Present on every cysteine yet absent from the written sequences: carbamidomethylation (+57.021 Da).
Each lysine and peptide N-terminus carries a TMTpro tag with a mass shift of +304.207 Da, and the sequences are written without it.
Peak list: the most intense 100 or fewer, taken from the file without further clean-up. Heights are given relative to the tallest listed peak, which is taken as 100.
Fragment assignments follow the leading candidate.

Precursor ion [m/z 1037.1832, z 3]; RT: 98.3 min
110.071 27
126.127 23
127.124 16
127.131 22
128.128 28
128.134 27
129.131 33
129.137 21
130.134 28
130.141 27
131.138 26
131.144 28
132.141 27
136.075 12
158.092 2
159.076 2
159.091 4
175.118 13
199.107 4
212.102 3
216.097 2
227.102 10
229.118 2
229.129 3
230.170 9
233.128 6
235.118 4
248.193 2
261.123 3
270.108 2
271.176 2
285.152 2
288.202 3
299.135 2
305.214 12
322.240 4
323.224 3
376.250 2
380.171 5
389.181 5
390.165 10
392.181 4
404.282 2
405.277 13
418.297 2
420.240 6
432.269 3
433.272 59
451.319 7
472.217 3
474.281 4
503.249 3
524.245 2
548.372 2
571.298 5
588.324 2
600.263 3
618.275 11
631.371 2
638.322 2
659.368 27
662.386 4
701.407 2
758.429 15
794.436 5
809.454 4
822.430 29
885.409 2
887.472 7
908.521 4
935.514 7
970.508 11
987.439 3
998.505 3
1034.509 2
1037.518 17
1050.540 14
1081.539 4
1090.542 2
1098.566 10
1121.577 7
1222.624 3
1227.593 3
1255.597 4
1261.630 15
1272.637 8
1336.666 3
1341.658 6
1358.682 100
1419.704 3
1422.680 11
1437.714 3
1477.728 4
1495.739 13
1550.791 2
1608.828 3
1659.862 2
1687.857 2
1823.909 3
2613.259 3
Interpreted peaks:
- y1 +R, 175.118
- y2 +L, 288.202
- y3 +W, 474.281
- y4 +N, 588.324
- y5 +L, 701.407
- y6 +G, 758.429
- y7 +E, 887.472
- y8 +M[Oxidation], 1034.509
- y11 +PYQ, 1422.680
- b1 +Q, 433.272
- b3 +PE, 659.368
- b4 +Y, 822.430
- b5 +L, 935.514
- b6 +D, 1050.540
- b7 +A, 1121.577
- b8 +T, 1222.624
- b10 +GG, 1336.666
- b11 +T, 1437.714
- b12 +L, 1550.791
- b13 +H, 1687.857
- y1-17, 158.092
- y2-17, 271.176
- y3-17(2+), 229.129
- y4-17, 571.298
- y8-64, 970.508
- y9-64, 1098.566
- y10-64, 1261.630
- y11-64, 1358.682
- y12-64, 1495.739
- y13-64, 1608.828
- y16-64, 1823.909
- y23-64, 2613.259
- b11-18, 1419.704
- a1, 405.277
- a3, 631.371
- a4, 794.436
- a13, 1659.862
- int. TG, 159.076
- int. PE-28, 199.107
- int. TGG, 216.097
- int. PE, 227.102
- int. LD, 229.118
- int. PY-28, 233.128
- int. HP, 235.118
- int. PY, 261.123
- int. PYQ, 389.181
- int. PEY, 390.165
- int. YLD, 392.181
- int. PEYL, 503.249
- int. PEYLD, 618.275
- imm H, 110.071
- imm Y, 136.075
- imm W, 159.091
- tag ion, 305.214
- reporter ion, 126.127
- reporter ion, 127.124
- reporter ion, 127.131
- reporter ion, 128.128
- reporter ion, 128.134
- reporter ion, 129.131
- reporter ion, 129.137
- reporter ion, 130.134
- reporter ion, 130.141
- reporter ion, 131.138
- reporter ion, 131.144
- reporter ion, 132.141
Sequences that fit:
1. QPEYLDATGGTLHPYQM[Oxidation]EGLNWLR | 0.99
Molecular formula: C133[13C]7H210N34[15N]2O42S
Precursor mass error: -0.7 ppm
Backbone bonds with an ion: 19 of 23
From protein: Chromodomain-helicase-DNA-binding protein 4 (Chd4, Q6PDQ2)
Location: 708-731
Organism: Mus musculus
Residues the ladder does not order: P2-E3, P14-Q16

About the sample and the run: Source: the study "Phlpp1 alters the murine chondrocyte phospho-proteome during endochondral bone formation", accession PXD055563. The sample was obtained from Mus musculus. Sample conditions: material: chondrocytes; extract: total protein (unenriched); fraction: 01. Proteolysis: trypsin. Spectra from Orbitrap Fusion Lumos.